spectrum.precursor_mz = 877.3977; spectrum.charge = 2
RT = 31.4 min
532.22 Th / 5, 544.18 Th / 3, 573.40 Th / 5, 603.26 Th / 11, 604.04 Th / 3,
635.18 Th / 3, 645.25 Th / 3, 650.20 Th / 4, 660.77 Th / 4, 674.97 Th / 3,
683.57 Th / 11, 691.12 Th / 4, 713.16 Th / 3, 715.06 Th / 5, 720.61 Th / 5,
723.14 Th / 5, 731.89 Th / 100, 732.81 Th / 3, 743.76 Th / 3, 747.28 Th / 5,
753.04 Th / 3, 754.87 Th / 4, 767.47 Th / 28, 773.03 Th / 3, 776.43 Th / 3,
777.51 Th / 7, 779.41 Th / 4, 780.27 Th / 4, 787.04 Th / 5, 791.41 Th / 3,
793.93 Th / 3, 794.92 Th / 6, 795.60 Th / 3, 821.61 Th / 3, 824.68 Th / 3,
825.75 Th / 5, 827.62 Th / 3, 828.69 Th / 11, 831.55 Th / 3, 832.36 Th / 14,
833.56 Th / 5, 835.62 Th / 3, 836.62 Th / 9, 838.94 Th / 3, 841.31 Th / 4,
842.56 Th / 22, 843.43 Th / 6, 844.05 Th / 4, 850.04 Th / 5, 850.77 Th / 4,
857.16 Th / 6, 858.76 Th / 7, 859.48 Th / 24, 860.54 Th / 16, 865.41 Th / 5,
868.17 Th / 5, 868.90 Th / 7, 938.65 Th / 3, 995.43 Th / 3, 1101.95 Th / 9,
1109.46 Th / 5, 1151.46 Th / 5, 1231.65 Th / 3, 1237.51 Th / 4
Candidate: GYAPQQNYTQAGQDGR
How sure: 0.99
Competing matches: none
Mods: none; Molecular formula: C73H108N24O27; Monoisotopic mass: 1752.7816 Da; Precursor error: -0.4 ppm; Share of listed intensity explained: 40%; Precursor neutral mass: 1752.781 Da; Order taken from the database: G1-Y2, N7-Y8, T9-Q10, G12-R16
Interpreted peaks: {"y5": 532.22, "y6": 603.26, "b6": 645.25, "y12^2": 683.57, "y13^2": 731.89, "y14^2": 767.47, "y8": 832.36, "y8 isotope": 833.56, "y10": 1109.46, "b10": 1151.46, "y11": 1237.51}

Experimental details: Enzymatic digestion was performed using trypsin. The peptide ions were fragmented by CID. Fragment tolerance: 0.5 m/z.